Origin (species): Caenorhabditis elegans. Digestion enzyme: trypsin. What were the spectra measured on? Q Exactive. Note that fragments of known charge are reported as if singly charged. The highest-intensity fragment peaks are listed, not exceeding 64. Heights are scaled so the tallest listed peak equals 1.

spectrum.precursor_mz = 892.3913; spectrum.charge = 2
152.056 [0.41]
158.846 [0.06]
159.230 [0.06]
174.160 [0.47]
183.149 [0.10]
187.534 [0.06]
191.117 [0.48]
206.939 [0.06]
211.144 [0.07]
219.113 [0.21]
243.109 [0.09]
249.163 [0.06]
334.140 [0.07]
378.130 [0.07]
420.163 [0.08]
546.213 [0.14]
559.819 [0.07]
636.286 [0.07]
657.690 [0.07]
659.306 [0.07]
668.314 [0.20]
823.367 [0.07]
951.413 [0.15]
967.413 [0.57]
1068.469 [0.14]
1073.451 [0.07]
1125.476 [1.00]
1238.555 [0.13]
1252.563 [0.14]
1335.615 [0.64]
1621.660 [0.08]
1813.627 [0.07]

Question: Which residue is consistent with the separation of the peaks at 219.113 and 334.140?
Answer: For a gap of 115.027, the match is aspartate (D), with residue mass 115.027.

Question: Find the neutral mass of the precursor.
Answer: 1782.768 Da, found by subtracting 1.00728 from the m/z and multiplying the difference by 2.

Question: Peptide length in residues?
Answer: It contains 17 residues.

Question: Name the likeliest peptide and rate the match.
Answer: AFDDPLGTGSADREDAF, probability 99%

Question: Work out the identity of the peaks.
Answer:
* 1125.476 = y11
* 1335.615 = y13
* 967.413 = y9
* 191.117 = a2
* 219.113 = b2
* 668.314 = y13++
* 1068.469 = y10
* 546.213 = b5
* 1238.555 = y12
* 183.149 = PL-CO internal
* 823.367 = y7
* 211.144 = PL internal
* 334.140 = b3
* 378.130 = FDD internal
* 659.306 = b6

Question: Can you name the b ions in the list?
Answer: b2, b3, b5 and b6.

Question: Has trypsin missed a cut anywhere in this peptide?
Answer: The enzyme failed to cut after R13, giving a count of 1.

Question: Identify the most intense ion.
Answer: m/z 1125.476 is identified as y11, representing the last 11 residues (GTGSADREDAF), charge 1+.

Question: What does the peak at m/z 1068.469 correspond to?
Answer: You are looking at y10 at m/z 1068.469, which corresponds to the last 10 residues (TGSADREDAF), charge 1+.